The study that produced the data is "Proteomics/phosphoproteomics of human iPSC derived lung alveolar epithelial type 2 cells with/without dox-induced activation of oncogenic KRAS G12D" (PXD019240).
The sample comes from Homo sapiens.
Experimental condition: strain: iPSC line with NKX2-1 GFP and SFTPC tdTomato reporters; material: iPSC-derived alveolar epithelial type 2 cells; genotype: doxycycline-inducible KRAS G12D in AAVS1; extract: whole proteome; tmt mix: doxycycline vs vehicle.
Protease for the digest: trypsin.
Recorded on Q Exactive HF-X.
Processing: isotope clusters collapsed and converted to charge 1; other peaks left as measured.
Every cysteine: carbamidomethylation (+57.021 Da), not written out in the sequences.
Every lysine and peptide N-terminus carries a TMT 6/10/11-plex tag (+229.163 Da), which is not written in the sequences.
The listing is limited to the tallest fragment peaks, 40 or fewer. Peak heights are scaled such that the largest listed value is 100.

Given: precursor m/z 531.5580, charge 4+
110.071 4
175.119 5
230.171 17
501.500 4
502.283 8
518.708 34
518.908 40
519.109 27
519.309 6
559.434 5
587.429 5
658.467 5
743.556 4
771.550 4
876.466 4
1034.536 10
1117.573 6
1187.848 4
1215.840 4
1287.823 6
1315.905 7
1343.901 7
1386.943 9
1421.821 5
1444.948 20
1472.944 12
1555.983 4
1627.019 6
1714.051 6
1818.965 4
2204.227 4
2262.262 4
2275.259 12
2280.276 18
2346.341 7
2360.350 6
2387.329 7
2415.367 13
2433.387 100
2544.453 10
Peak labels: y1+ at 175.119; y10+ at 1421.821; b3+ at 502.283; immonium H at 110.071; cleaved tag at 230.171
Candidate peptides:
#1 NSAISPQKIHNQTAR: 60%
Neutral mass: 2122.203 Da